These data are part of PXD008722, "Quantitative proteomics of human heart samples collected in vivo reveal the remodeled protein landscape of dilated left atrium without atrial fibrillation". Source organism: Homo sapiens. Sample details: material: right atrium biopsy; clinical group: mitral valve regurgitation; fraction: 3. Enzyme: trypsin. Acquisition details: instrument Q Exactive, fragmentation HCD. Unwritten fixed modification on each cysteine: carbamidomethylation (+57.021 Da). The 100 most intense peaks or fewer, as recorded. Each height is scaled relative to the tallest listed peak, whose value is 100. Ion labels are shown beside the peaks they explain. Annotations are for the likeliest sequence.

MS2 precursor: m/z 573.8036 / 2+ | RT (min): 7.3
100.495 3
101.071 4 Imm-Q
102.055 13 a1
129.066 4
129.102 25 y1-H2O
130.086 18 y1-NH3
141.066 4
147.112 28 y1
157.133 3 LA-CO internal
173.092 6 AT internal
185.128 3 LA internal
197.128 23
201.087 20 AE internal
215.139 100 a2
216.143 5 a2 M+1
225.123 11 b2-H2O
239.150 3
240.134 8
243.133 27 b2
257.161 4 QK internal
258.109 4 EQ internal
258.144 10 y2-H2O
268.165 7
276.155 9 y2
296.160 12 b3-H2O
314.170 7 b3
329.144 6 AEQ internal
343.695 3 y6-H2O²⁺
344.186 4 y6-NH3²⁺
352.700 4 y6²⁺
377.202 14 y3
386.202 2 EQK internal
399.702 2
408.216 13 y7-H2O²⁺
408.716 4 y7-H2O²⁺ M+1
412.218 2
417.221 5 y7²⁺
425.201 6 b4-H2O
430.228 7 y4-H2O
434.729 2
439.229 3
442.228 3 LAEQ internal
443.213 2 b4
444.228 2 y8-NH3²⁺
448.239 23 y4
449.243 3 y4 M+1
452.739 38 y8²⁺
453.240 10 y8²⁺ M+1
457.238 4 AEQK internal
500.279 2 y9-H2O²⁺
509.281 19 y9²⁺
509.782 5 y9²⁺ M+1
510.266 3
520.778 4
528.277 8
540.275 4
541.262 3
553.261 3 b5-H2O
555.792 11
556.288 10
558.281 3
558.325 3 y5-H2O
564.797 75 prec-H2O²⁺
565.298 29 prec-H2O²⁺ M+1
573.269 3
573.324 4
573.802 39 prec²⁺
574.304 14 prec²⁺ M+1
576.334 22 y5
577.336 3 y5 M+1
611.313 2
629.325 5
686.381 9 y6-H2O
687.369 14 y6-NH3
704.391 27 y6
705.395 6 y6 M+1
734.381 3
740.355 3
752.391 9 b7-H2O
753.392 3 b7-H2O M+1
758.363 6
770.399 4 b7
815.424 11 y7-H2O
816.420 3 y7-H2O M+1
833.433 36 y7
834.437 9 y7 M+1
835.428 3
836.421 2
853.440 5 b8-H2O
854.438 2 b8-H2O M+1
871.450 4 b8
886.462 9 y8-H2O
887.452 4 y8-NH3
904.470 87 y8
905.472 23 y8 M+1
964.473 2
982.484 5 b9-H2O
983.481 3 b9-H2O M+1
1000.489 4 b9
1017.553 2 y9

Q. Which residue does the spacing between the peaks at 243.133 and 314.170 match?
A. The separation is 71.037, consistent with alanine (A) at residue mass 71.037.

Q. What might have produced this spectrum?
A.
  ELAEQKATEK (very strong, 99%)

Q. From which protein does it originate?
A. MICOS complex subunit MIC60 (IMMT, Q16891), residues 418 to 427.

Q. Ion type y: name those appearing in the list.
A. y1, y2, y3, y4, y5, y6, y7, y8 and y9.